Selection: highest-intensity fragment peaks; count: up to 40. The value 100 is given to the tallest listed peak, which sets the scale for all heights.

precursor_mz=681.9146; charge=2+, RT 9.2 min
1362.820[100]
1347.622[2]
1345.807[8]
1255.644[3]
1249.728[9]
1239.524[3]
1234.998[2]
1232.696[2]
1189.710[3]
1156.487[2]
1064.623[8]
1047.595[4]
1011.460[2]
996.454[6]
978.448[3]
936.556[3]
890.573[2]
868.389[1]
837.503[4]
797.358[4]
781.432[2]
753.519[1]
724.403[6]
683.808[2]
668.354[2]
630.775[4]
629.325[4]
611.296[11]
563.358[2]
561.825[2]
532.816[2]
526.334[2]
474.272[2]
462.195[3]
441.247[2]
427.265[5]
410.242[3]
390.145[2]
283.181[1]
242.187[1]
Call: LK[+57.0215]QVLLHQQAK (prob. 0.80) / [+57.0215]-LKQVLLHQQAK (prob. 0.10)
Too few site-determining ions to place the modification firmly.
Protein match: Lactotransferrin (LTF, P02788) | Organism: Homo sapiens
Peaks accounted for under the best match: b(3)-NH3 at 410.242, b(3) at 427.265, y(4) at 474.272, b(4) at 526.334, y(9)++ at 532.816, y(6) at 724.403, y(7) at 837.503, y(8) at 936.556, y(9)-NH3 at 1047.595, y(9) at 1064.623, y(10)-NH3 at 1232.696, y(10) at 1249.728, p at 1362.820

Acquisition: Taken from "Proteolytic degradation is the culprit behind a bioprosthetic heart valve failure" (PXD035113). This sample is of Homo sapiens origin. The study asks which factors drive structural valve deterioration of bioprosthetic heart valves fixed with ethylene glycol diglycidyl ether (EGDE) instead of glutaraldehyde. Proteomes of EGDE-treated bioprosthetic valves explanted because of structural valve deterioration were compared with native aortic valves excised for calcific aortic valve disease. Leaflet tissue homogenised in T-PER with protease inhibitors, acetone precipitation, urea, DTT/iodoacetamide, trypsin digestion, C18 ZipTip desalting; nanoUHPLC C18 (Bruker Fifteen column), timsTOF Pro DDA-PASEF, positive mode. Enzyme used for proteolysis: trypsin.